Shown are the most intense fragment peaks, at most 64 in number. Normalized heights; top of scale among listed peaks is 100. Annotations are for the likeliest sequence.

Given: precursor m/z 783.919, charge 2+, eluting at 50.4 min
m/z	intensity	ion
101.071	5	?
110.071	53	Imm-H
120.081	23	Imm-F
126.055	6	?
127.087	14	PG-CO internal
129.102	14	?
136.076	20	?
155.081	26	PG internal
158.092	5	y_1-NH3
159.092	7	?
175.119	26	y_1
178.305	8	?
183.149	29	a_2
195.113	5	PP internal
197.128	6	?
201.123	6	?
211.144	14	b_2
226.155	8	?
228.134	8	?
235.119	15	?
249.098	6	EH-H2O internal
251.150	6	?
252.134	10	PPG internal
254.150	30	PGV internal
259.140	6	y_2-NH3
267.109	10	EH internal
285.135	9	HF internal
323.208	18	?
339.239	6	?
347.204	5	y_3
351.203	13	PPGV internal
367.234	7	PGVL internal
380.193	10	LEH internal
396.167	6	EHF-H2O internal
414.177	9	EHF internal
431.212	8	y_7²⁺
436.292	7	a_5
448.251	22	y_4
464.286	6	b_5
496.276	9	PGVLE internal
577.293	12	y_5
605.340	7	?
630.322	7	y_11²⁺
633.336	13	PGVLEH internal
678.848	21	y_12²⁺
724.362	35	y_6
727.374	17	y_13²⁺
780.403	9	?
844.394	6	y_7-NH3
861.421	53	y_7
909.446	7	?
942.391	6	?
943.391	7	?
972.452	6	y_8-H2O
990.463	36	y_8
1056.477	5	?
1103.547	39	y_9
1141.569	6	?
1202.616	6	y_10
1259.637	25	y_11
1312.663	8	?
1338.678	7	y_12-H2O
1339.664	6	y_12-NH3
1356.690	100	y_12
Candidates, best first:
* LPPGVLEHFETATR - firm, 99%
Modified residues: none; Molecular formula: C71H111N19O21; Matched intensity: 80%; Backbone bonds with an ion: 12 of 13; Precursor neutral mass: 1565.823 Da; Order not shown by the fragments: A12-T13

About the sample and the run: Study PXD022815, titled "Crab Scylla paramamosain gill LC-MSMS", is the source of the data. This one is from Scylla paramamosain. Digestion: trypsin. Instrument and fragmentation method: Orbitrap Fusion Lumos, HCD.